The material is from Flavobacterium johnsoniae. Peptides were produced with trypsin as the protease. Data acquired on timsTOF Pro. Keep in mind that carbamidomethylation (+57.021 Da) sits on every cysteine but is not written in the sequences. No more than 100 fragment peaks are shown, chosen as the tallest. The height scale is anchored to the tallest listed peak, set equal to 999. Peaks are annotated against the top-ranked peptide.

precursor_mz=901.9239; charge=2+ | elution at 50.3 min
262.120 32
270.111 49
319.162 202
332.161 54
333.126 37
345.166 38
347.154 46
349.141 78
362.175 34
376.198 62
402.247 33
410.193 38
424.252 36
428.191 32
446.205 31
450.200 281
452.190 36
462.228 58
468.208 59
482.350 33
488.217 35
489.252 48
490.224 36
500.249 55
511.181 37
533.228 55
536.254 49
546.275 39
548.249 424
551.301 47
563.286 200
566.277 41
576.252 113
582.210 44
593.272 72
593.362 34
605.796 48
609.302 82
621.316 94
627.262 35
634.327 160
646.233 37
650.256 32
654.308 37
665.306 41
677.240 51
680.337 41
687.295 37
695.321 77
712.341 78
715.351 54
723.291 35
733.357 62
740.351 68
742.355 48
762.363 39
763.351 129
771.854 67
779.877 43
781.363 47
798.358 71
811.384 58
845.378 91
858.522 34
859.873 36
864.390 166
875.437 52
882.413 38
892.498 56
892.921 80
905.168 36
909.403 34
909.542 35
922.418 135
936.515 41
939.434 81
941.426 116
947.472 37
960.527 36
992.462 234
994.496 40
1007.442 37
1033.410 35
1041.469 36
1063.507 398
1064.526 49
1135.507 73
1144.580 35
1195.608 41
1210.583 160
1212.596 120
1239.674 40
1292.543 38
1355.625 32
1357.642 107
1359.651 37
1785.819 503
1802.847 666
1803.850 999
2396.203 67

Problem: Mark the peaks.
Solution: 319.162 -> y3, 450.200 -> y4, 563.286 -> y5, 634.327 -> y6, 763.351 -> y7, 992.462 -> y9, 1063.507 -> y10, 1210.583 -> y11, 605.796 -> y11++, 1357.642 -> y12, 779.877 -> y14++, 845.378 -> y15++, 332.161 -> b3, 446.205 -> b4, 593.272 -> b5, 740.351 -> b6, 811.384 -> b7, 939.434 -> b8, 488.217 -> y9-NH3++, 428.191 -> b4-H2O, 576.252 -> b5-NH3, 922.418 -> b8-NH3, 892.921 -> prec-H2O++, 1802.847 -> prec, 1803.850 -> prec M+1

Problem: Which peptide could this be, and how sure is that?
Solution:
  LMSNFFAQTEALMN(+0.98)GK | strong, 90%